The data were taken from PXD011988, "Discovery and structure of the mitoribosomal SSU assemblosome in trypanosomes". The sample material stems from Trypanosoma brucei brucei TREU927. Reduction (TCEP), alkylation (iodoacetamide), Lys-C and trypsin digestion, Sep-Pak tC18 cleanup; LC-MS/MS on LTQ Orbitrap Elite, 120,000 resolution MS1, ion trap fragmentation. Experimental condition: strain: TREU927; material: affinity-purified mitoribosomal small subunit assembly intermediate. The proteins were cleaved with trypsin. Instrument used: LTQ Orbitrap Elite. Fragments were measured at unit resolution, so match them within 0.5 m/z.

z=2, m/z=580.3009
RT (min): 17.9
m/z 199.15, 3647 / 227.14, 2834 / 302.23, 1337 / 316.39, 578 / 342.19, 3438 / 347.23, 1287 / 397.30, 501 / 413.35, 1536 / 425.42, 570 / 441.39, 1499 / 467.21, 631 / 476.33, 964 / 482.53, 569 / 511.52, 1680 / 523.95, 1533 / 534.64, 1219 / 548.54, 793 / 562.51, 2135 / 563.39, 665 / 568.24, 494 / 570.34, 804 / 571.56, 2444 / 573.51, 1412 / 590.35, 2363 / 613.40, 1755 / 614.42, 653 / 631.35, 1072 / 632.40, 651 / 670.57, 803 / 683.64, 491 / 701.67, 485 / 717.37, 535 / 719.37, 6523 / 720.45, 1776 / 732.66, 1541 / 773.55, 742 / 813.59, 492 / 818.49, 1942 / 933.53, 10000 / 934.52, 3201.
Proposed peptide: LIDVENETAR, 99%
Mods: none
Chemical formula: C48H82N14O19
Precursor error: -0.7 ppm
Matched intensity: 69%
Cleavages seen: 7 of 9
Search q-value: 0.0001
Neutral mass: 1158.587 Da
Order not fixed by the main ion series: T8-R10
Assigned peaks: y3 347.23, y4 476.33, y5 590.35, y6 719.37, y7 818.49, y8 933.53, y8++ 467.21, y9++ 523.95, b2 227.14, b3 342.19, b4 441.39, b5 570.34, b7 813.59, a2 199.15, a4 413.35, parent-H2O++ 571.56, y6 isotope 720.45, y8 isotope 934.52